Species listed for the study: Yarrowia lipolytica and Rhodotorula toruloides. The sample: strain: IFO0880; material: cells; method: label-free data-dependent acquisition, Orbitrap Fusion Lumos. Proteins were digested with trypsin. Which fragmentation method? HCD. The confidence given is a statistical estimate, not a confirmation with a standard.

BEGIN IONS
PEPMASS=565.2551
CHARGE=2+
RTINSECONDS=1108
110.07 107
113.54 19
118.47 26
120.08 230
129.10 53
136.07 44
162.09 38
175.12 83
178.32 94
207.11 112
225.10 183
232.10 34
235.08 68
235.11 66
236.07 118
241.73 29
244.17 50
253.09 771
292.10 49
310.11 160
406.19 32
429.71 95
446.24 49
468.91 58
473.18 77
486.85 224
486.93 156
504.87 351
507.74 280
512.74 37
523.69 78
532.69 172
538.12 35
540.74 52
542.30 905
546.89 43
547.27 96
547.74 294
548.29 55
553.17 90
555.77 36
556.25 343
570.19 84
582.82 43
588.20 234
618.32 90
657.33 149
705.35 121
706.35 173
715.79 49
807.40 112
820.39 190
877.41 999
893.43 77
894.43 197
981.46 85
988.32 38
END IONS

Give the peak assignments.
imm(H) 110.07
imm(Y) 136.07
y1 175.12
a2 225.10
b2-H2O 235.08
b2 253.09
b3-H2O 292.10
b3 310.11
b4 473.18
y9++ 507.74
y5 542.30
precursor-H2O++ 556.25
b5-H2O 570.19
b5 588.20
y6 657.33
y7 820.39
y8 877.41

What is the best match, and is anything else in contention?
DHGYDPNGVR
Probability correct: 0.99

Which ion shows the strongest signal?
The peak at m/z 877.41 is assigned to y8, which represents the last 8 residues (GYDPNGVR), charge 1+.

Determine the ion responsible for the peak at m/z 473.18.
The signal at m/z 473.18 corresponds to b4, namely the first 4 residues (DHGY), charge 1+.

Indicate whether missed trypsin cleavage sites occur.
None were missed.